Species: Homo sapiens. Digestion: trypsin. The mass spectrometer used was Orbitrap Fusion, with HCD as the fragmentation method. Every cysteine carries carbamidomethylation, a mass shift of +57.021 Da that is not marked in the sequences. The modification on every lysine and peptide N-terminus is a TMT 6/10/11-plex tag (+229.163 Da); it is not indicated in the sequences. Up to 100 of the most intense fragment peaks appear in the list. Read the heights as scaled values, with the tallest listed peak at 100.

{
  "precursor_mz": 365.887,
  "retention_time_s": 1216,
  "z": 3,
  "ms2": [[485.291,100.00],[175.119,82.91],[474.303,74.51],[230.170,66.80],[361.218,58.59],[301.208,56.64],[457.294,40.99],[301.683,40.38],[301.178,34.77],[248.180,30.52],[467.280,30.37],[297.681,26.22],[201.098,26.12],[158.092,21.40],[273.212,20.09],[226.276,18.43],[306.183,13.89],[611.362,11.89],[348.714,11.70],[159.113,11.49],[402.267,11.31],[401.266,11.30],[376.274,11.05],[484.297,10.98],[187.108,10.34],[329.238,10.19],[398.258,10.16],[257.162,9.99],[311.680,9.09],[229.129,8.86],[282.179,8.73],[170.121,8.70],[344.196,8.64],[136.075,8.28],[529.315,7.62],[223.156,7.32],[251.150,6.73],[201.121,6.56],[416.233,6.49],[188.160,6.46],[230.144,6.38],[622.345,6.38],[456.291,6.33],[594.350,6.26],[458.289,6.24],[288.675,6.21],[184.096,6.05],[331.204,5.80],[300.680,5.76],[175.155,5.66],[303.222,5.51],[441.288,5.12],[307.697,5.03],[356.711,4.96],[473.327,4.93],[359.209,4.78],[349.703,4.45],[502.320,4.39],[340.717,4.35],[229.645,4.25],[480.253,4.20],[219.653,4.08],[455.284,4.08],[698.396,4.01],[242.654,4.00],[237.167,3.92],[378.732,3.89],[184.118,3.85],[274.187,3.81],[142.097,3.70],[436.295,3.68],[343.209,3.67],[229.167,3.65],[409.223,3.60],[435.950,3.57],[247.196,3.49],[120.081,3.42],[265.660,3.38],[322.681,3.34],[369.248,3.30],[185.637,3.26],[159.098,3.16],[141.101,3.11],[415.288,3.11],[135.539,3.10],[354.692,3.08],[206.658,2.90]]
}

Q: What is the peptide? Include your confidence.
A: APSHLSVR - very high

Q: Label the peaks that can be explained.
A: y1-NH3 (158.092) | int. SV-CO (159.113) | y1 (175.119) | int. SV (187.108) | int. LS (201.121) | int. HL-CO (223.156) | intact tag (230.170) | int. HL (251.150) | y2-NH3 (257.162) | a1 (273.212) | y2 (274.187) | b1 (301.208) | y5^2 (306.183) | b4^2 (311.680) | y3-H2O (343.209) | y3-NH3 (344.196) | y6^2 (349.703) | y3 (361.218) | b2 (398.258) | y4-H2O (456.291) | a3 (457.294) | b3-H2O (467.280) | y4 (474.303) | b3 (485.291) | y5 (611.362) | b4 (622.345) | y6 (698.396)